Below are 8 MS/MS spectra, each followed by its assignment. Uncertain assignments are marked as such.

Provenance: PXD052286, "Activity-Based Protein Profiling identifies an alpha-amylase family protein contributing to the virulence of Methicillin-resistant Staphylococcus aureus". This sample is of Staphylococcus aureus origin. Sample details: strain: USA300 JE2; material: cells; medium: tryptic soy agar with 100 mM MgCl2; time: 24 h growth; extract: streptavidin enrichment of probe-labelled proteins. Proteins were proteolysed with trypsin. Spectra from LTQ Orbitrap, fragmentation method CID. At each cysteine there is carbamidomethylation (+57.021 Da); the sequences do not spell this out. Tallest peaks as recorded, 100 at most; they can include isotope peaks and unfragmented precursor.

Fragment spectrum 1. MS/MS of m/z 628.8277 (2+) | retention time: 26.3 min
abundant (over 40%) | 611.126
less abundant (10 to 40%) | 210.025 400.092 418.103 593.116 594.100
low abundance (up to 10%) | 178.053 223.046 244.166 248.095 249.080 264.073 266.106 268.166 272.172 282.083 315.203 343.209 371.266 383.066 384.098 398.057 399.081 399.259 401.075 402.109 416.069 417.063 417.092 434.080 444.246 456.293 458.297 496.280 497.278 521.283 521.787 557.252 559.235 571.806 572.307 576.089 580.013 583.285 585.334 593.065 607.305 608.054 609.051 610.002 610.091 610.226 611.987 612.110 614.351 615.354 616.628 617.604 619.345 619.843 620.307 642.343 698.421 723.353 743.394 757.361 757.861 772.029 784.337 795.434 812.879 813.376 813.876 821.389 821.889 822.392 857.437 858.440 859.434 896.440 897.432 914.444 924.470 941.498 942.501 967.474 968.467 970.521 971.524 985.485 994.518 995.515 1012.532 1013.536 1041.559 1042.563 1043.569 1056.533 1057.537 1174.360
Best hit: TVDNEIELAPR, 90%
Annotated peaks:
1056.533,y9
343.209,y3
272.172,y2
941.498,y8
1057.537,y9 iso1
698.421,y6
585.334,y5
967.474,b9-H2O
896.440,b8-H2O
985.485,b9
456.293,y4
942.501,y8 iso1
559.235,b5
914.444,b8
784.337,b7-NH3

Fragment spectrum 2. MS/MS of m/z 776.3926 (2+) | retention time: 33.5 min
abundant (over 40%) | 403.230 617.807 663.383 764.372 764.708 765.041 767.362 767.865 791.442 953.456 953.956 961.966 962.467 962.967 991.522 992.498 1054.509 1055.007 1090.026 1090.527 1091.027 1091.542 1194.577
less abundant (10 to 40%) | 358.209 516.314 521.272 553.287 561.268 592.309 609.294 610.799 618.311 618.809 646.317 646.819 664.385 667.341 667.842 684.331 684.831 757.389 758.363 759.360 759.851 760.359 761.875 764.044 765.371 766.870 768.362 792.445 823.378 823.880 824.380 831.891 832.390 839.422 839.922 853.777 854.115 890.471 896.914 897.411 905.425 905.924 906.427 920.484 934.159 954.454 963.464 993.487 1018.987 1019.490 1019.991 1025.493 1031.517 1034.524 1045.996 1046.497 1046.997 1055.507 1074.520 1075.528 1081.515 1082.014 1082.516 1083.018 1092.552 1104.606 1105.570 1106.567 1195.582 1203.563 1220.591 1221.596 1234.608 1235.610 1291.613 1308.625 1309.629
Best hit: NADFITINAAYNPK, 99%
Annotated peaks:
991.522,y9
1194.577,b11
1104.606,y10
1308.625,b12
1195.582,b11 iso1
561.268,b5
358.209,y3
646.317,y6-NH3
757.389,b7-H2O
890.471,y8
592.309,y5
521.272,y4
1031.517,b10
1309.629,b12 iso1

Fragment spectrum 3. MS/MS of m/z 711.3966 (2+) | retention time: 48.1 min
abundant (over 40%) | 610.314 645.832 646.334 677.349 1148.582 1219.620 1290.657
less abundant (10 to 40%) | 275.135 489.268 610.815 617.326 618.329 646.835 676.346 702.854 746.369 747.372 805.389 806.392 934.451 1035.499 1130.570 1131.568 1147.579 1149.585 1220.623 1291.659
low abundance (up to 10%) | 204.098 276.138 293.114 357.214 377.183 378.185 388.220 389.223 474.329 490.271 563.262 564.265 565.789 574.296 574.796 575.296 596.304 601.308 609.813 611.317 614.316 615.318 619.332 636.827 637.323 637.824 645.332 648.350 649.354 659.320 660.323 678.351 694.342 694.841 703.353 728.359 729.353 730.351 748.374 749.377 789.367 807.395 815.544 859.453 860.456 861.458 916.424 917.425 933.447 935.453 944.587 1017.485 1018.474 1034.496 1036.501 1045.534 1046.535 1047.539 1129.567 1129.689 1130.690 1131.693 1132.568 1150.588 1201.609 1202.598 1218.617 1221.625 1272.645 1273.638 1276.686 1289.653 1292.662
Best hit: YESVENLLTLIK, 90%
Annotated peaks:
1129.689,y10
293.114,b2
474.329,y4

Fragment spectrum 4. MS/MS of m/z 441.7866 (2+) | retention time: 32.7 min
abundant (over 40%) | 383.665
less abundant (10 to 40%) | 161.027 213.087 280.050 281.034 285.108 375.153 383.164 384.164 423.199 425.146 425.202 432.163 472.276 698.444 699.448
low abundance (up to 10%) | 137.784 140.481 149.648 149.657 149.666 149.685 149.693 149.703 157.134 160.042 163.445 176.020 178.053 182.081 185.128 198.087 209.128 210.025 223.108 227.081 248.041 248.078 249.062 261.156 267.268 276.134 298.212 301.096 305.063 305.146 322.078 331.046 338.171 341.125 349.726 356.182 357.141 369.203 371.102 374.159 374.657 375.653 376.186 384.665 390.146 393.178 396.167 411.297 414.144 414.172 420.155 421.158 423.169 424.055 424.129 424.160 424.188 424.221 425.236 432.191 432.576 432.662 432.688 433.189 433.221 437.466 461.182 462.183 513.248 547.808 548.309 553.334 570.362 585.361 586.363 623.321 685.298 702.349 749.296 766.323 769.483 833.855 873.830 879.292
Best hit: IALLPEVK, 90%
Annotated peaks:
698.444,y6
472.276,y4
699.448,y6 iso1
585.361,y5
185.128,b2
769.483,y7
411.297,b4
586.363,y5 iso1
349.726,y6 2+
298.212,b3
157.134,a2

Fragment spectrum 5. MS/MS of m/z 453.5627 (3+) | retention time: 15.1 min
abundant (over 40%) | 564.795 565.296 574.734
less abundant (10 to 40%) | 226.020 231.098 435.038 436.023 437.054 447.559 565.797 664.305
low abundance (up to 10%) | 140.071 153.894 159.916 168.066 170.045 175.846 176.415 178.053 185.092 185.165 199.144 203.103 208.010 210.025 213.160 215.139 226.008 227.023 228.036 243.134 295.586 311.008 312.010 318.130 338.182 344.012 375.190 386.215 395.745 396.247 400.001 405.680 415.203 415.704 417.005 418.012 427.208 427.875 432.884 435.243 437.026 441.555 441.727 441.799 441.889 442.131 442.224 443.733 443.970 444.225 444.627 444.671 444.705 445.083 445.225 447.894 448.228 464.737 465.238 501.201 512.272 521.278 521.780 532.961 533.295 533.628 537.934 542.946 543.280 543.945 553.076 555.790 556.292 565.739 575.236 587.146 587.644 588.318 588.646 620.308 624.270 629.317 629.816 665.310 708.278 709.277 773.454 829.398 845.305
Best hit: TESIVAGSVCAHK, 90%
Annotated peaks:
564.795,y11 2+
565.296,y11 2+ iso1
447.559,p-H2O 3+
565.797,y11 2+ iso2
231.098,b2
203.103,a2
447.894,p-H2O 3+ iso1
521.278,y10 2+
464.737,y9 2+
555.790,y11-H2O 2+
465.238,y9 2+ iso1
521.780,y10 2+ iso1
556.292,y11-H2O 2+ iso1
629.317,y12 2+
629.816,y12 2+ iso1
415.203,y8 2+
448.228,p-H2O 3+ iso2
620.308,y12-H2O 2+
829.398,y8
512.272,b5-H2O
338.182,y3-NH3
415.704,y8 2+ iso1
318.130,b3

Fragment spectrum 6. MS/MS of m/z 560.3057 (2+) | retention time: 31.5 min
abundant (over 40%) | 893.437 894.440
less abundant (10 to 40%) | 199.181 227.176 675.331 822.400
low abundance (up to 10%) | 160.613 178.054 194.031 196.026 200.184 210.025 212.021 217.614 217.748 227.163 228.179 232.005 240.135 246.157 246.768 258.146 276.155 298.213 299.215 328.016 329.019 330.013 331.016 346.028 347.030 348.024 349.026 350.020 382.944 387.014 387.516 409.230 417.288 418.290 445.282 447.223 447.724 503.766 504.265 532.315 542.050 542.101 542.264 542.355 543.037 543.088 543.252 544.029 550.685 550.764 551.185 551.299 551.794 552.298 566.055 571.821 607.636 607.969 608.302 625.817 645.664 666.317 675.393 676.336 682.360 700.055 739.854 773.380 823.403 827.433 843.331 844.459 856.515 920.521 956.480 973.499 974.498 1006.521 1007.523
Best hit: ILAFDGNLEK, 99%
Annotated peaks:
893.437,y8
894.440,y8 iso1
822.400,y7
227.176,b2
675.331,y6
199.181,a2
823.403,y7 iso1
298.213,b3
1006.521,y9
447.223,y8 2+
551.794,p-NH3 2+
676.336,y6 iso1
445.282,b4
417.288,a4
973.499,b9
1007.523,y9 iso1
503.766,y9 2+
551.299,p-H2O 2+
504.265,y9 2+ iso1
228.179,b2 iso1
974.498,b9 iso1
827.433,b8-NH3
447.724,y8 2+ iso1
844.459,b8
552.298,p-NH3 2+ iso1
200.184,a2 iso1
956.480,b9-NH3
276.155,y2
418.290,a4 iso1
258.146,y2-H2O
299.215,b3 iso1

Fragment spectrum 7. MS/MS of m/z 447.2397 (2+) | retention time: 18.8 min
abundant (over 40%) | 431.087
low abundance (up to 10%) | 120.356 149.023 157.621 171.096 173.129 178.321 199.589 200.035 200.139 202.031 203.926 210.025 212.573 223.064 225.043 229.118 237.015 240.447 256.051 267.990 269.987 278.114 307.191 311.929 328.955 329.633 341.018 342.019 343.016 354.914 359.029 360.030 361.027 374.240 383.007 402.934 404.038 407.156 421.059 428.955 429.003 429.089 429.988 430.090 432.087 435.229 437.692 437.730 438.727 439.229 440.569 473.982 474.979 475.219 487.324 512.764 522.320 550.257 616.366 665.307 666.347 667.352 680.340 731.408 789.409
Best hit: YNEINLK, 60%
Annotated peaks:
438.727,p-NH3 2+
616.366,y5
439.229,p-NH3 2+ iso1
487.324,y4
278.114,b2
374.240,y3
407.156,b3

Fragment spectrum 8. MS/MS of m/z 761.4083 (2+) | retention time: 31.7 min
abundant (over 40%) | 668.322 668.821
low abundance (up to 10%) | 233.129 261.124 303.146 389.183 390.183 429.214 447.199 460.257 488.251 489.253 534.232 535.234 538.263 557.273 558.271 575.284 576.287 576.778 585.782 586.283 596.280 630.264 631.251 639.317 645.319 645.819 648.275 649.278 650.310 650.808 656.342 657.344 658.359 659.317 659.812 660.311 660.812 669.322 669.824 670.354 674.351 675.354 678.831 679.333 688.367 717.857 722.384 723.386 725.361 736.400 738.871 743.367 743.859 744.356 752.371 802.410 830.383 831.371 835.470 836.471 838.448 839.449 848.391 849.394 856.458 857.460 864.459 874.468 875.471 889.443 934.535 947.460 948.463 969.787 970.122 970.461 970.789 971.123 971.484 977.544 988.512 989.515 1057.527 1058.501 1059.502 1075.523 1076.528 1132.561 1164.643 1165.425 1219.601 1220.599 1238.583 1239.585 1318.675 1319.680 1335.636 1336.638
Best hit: IMSAAAIQGSQFIGK, 60%
Annotated peaks:
736.400,y7
1318.675,b13
864.459,y8
977.544,y9
1319.680,b13 iso1
658.359,b7